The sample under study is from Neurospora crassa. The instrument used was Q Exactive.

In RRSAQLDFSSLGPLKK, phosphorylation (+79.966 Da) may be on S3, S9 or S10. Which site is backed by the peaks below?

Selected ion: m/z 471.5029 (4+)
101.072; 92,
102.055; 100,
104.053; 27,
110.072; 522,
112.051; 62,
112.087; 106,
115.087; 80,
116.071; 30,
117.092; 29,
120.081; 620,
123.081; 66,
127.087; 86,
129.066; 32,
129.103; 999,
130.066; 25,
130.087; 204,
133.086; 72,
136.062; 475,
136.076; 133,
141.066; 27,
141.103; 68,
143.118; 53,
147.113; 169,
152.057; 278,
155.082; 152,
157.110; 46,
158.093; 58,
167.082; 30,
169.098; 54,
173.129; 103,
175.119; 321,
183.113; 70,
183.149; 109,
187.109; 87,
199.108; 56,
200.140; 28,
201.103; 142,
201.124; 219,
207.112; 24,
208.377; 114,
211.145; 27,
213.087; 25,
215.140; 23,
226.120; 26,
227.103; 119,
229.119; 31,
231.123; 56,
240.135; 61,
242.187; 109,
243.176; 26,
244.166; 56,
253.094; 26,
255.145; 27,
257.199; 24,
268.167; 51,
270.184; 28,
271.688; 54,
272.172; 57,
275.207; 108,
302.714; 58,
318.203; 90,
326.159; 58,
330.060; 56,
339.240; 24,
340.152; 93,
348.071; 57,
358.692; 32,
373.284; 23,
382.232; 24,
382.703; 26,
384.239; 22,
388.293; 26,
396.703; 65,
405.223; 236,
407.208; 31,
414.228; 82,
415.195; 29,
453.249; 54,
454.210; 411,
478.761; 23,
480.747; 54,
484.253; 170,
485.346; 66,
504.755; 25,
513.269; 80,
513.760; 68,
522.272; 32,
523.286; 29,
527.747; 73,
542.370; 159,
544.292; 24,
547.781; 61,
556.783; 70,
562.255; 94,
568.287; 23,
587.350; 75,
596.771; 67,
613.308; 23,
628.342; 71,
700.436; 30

The answer is S3, corresponding to RRS[Phospho]AQLDFSSLGPLKK. The ion evidence from b5^3+ at 227.103, b5^2+ at 340.152 and b7^2+ at 454.210 matches a modified S3 and not a modification on S9. The ion evidence from b5^3+ at 227.103, b5^2+ at 340.152 and b7^2+ at 454.210 matches a modified S3 and not a modification on S10.

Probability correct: 0.99
Marked peaks:
101.072	immonium Q
112.087	immonium R-NH3
120.081	immonium F
129.103	y1-H2O
130.087	y1-NH3
147.113	y1
157.110	b2^2+
227.103	b5^3+
243.176	y4^2+
257.199	y2-H2O
268.167	internal LGP
271.688	y5^2+
275.207	y2
339.240	internal PLK
340.152	b5^2+
382.232	b3-H3PO4
388.293	y3
396.703	b6^2+
405.223	b7-H3PO4^2+
454.210	b7^2+
478.761	b8-H3PO4^2+
485.346	y4
522.272	b9-H3PO4^2+
527.747	b8^2+
542.370	y5
562.255	b9-H2O^2+
628.342	parent^3+